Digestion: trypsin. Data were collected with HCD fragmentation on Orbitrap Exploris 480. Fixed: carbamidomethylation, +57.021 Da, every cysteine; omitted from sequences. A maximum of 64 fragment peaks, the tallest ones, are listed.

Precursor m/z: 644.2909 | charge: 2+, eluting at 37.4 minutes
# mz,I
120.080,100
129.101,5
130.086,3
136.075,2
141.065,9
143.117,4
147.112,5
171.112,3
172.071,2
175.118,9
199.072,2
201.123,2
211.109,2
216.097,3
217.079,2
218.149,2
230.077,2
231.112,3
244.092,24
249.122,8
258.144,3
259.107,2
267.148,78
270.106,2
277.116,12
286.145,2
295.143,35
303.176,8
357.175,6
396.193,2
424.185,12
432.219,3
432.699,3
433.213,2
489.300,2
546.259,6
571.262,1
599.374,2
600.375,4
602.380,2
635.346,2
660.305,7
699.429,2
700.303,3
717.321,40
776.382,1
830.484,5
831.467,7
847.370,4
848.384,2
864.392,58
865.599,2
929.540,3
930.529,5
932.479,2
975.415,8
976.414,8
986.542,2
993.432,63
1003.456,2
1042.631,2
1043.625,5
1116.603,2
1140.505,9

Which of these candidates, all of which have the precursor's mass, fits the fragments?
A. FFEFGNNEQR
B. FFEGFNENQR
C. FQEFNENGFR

A, namely FFEFGNNEQR. The number of matched b and y ions is 12 for A, 10 for B and 2 for C.

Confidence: 0.99
Peak annotations: {"120.080": "imm F", "267.148": "a2+", "993.432": "y8+", "864.392": "y7+", "717.321": "y6+", "295.143": "b2+", "244.092": "int NE", "424.185": "b3+", "277.116": "int FE", "1140.505": "y9+", "175.118": "y1+", "976.414": "y8-NH3+", "249.122": "int FE-CO", "303.176": "y2+", "975.415": "y8-H2O+", "660.305": "y5+", "546.259": "y4+", "847.370": "y7-NH3+", "216.097": "int NE-CO", "432.699": "y7++", "432.219": "y3+", "700.303": "y6-NH3+", "259.107": "int FE-H2O", "396.193": "a3+", "172.071": "int GN"}